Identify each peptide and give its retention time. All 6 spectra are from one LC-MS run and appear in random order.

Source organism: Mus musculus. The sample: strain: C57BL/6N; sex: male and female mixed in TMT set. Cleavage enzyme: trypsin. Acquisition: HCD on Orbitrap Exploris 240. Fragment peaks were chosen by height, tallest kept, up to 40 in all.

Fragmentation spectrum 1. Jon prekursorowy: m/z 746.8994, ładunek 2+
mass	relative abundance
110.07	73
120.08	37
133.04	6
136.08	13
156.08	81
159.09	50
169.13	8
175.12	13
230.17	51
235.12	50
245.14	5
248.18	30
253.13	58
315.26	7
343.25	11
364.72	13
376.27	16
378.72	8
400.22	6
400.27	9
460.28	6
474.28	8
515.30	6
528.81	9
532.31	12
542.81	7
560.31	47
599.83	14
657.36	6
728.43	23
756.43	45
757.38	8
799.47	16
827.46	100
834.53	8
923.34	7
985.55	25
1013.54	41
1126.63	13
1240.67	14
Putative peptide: (tmt)-LGC(cam)PVAWINPH [99%]
Interpreted peaks: 827.46 [b6], 156.08 [y1], 110.07 [imm H], 253.13 [y2], 230.17 [tag ion], 235.12 [y2-H2O], 159.09 [imm W], 560.31 [b3], 756.43 [b5], 1013.54 [b7], 985.55 [a7], 728.43 [a5], 799.47 [a6], 1240.67 [b9], 1126.63 [b8], 532.31 [a3], 343.25 [b1], 400.27 [b2], 315.26 [a1], 133.04 [imm C(cam)], 657.36 [b4]
tR = 58.8 min

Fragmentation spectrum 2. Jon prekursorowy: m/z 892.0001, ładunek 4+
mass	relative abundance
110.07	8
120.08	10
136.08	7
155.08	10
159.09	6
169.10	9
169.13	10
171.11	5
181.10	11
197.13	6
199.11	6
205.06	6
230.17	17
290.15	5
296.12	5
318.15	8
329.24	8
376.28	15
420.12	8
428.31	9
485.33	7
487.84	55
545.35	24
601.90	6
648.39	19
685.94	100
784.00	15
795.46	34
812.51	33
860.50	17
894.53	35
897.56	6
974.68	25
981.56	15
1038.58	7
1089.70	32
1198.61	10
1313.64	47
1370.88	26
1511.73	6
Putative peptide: (tmt)-VVGYFVSGC(cam)DPTIM(ox)GIGPVPAIN(deam)GALK(tmt)K(tmt) [98%]
Interpreted peaks: 685.94 [y9^2+], 487.84 [y5^2+], 1313.64 [b10], 894.53 [b6], 795.46 [b5], 812.51 [y12^2+], 1089.70 [y6], 1370.88 [y9], 974.68 [y5], 545.35 [y6^2+], 648.39 [b4], 230.17 [tag ion], 376.28 [y1], 784.00 [y11^2+], 981.56 [b7], 181.10 [internal-PT-H2O], 120.08 [imm F], 155.08 [internal-GP], 169.13 [internal-PV-CO], 1198.61 [b9], 169.10 [internal-PA], 428.31 [b2], 420.12 [internal-SGC(cam)D], 318.15 [internal-IM(ox)G], 329.24 [b1], 136.08 [imm Y], 485.33 [b3], 1038.58 [b8], 601.90 [y7^2+], 199.11 [internal-PT], 1511.73 [b12], 197.13 [internal-PV], 205.06 [internal-M(ox)G], 897.56 [y14^2+], 171.11 [internal-GI]
tR = 70.7 min

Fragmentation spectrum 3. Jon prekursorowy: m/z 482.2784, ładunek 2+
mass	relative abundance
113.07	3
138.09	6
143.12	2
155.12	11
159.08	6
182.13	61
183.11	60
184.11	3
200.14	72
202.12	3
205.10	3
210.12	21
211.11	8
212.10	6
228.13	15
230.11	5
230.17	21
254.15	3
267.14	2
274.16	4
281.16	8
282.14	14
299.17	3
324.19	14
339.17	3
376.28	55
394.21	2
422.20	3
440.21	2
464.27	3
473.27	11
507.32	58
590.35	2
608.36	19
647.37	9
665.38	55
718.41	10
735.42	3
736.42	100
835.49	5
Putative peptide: QVAGTMK(tmt) [99%]
Interpreted peaks: 736.42 [y5], 200.14 [a2], 507.32 [y2], 665.38 [y4], 376.28 [y1], 210.12 [b2-H2O], 230.17 [tag ion], 608.36 [y3], 228.13 [b2], 282.14 [b3-NH3], 324.19 [y4-H2O^2+], 473.27 [precursor-H2O^2+], 718.41 [y5-H2O], 647.37 [y4-H2O], 281.16 [b3-H2O], 211.11 [b2-NH3], 212.10 [internal-AGT-H2O], 159.08 [internal-GT], 835.49 [y6], 230.11 [internal-AGT], 299.17 [b3], 339.17 [b4-NH3], 590.35 [y3-H2O], 440.21 [b5-NH3]
tR = 19.3 min

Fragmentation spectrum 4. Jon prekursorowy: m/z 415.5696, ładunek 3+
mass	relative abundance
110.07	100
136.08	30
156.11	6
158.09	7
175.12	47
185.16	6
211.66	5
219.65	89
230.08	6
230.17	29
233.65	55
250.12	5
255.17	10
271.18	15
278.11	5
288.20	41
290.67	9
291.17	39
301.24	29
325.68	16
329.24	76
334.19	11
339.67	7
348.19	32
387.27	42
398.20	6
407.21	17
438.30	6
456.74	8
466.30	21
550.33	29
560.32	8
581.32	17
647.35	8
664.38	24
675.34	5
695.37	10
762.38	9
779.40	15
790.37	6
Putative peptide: (tmt)-VHDNYVIR [99%]
Interpreted peaks: 110.07 [imm H], 329.24 [b1], 233.65 [b2^2+], 175.12 [y1], 387.27 [y3], 288.20 [y2], 291.17 [b3^2+], 348.19 [b4^2+], 136.08 [imm Y], 550.33 [y4], 230.17 [tag ion], 301.24 [a1], 664.38 [y5], 466.30 [b2], 581.32 [b3], 271.18 [y2-NH3], 779.40 [y6], 695.37 [b4], 762.38 [y6-NH3], 647.35 [y5-NH3], 339.67 [b4-NH3^2+], 158.09 [y1-NH3], 438.30 [a2], 230.08 [internal-DN], 278.11 [internal-NY], 250.12 [internal-NY-CO]
tR = 28.1 min

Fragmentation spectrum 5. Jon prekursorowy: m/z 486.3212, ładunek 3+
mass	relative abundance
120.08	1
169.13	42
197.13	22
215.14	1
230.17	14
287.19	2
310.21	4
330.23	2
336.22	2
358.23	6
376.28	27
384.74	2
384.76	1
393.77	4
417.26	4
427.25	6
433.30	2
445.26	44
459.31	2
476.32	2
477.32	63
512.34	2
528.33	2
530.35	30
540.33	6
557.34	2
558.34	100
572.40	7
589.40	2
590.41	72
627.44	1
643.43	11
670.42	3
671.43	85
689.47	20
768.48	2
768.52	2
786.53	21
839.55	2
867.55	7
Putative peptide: (tmt)-GASLLPVLTK(tmt) [99%]
Interpreted peaks: 558.34 [b4], 671.43 [b5], 590.41 [y3], 477.32 [y2], 445.26 [b3], 169.13 [internal-PV-CO], 530.35 [a4], 376.28 [y1], 197.13 [internal-PV], 786.53 [y5], 689.47 [y4], 230.17 [tag ion], 643.43 [a5], 867.55 [b7], 572.40 [y3-H2O], 540.33 [b4-H2O], 358.23 [b2], 427.25 [b3-H2O], 417.26 [a3], 310.21 [internal-LPV], 393.77 [y5^2+], 839.55 [a7], 459.31 [y2-H2O], 287.19 [b1], 330.23 [a2], 768.52 [y5-H2O], 768.48 [b6], 384.76 [y5-H2O^2+], 215.14 [internal-LT]
tR = 61.6 min

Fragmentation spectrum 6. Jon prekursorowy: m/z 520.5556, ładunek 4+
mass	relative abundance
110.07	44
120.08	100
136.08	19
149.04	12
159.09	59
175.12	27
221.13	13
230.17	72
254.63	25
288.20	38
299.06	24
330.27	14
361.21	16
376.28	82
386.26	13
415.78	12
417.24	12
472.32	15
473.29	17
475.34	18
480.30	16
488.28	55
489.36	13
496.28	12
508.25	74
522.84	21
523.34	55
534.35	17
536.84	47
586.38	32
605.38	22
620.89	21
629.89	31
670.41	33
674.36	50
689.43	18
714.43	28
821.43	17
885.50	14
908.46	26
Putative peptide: LK(tmt)DK(tmt)EVSFWAELR [99%]
Interpreted peaks: 120.08 [imm F], 230.17 [tag ion], 159.09 [imm W], 488.28 [y4], 674.36 [y5], 536.84 [b5^2+], 288.20 [y2], 586.38 [b3], 629.89 [b7^2+], 175.12 [y1], 908.46 [y7], 620.89 [b7-H2O^2+], 821.43 [y6], 473.29 [internal-K(tmt)D], 472.32 [b4^2+], 417.24 [y3]
tR = 52.5 min